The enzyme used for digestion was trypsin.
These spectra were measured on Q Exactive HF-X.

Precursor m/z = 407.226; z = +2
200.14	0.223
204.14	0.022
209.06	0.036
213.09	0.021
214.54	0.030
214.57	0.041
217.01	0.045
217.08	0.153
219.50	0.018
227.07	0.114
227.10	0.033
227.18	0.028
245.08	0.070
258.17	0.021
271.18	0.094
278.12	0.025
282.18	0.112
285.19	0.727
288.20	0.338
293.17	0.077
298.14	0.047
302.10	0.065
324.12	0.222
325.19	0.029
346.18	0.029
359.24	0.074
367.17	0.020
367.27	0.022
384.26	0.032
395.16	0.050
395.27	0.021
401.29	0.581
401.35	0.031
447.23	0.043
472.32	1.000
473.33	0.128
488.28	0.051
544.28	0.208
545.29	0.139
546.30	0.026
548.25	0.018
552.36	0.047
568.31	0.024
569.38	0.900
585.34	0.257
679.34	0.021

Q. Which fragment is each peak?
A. y(2) = 288.20, y(3) = 401.29, y(4) = 472.32, y(5) = 569.38, y(5)²⁺ = 285.19, b(2) = 245.08, y(2)-NH3 = 271.18, y(3)-NH3 = 384.26, y(5)-NH3 = 552.36, b(2)-H2O = 227.07, b(3)-H2O = 324.12, b(4)-H2O = 395.16, a(2) = 217.08, PAL internal = 282.18

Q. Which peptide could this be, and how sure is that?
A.
1) EDPALIR | fairly confident, 95%

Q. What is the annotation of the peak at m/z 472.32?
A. Assignment for m/z 472.32: y(4), i.e. the last 4 residues (ALIR), charge 1+.

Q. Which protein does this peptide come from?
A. NADH dehydrogenase [ubiquinone] 1 beta subcomplex subunit 4 (Ndufb4, A0A8I5ZPY8), residues 61 to 67 (other genes whose proteins hold it: 3).

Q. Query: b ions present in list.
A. b2.